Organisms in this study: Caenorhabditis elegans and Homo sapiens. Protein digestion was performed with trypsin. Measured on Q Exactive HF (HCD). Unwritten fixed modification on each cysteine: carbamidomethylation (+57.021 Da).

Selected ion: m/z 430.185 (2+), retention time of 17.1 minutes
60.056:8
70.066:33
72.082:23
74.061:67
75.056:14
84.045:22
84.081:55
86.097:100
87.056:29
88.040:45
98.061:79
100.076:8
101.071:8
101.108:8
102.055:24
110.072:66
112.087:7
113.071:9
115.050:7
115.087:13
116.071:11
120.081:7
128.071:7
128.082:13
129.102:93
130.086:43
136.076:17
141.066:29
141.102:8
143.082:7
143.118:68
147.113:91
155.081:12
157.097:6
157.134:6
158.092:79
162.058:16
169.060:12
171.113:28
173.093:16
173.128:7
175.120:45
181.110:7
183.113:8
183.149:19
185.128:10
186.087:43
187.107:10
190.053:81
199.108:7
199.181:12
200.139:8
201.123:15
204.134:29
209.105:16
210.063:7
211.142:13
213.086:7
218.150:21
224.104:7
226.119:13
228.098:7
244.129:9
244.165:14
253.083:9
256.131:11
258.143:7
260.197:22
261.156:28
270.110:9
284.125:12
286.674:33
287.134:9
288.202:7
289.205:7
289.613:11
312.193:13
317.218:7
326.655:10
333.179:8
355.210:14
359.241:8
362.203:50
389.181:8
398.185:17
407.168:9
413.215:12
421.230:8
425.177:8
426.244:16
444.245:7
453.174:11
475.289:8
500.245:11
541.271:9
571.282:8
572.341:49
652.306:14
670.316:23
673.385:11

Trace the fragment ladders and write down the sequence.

The precursor is at m/z 430.185, its charge is 2+, and its neutral mass is 858.355 Da.

The y ladder begins at 19.018 (water plus a proton) and is read from the C-terminus:
y1 147.113: +128.095 = K
y2 218.150: +71.037 = A
y3 355.210: +137.060 = H
y4 426.244: +71.034 = A
y5 541.271: +115.027 = D
y6 670.316: +129.045 = E
Mass difference, last y ion to MH+: 189.05 = M(+15.99) with the terminal +42.01

Peptide: [Acetyl]-M[Oxidation]EDAHAK | calculated mass: 858.354 Da.

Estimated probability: 0.99
Identified fragments:
E-H2O immonium 84.05
K-NH3 immonium 84.08
D immonium 88.04
K immonium 101.11
E immonium 102.06
H immonium 110.07
y1-H2O 129.10
y1-NH3 130.09
y1 147.11
a1 162.06
b1 190.05
y2-H2O 200.14
y2-NH3 201.12
y2 218.15
y6-H2O^2+ 326.66
y3 355.21
parent-CH4SO^2+ 398.19
y4 426.24
y5 541.27
y6-H2O 652.31
y6 670.32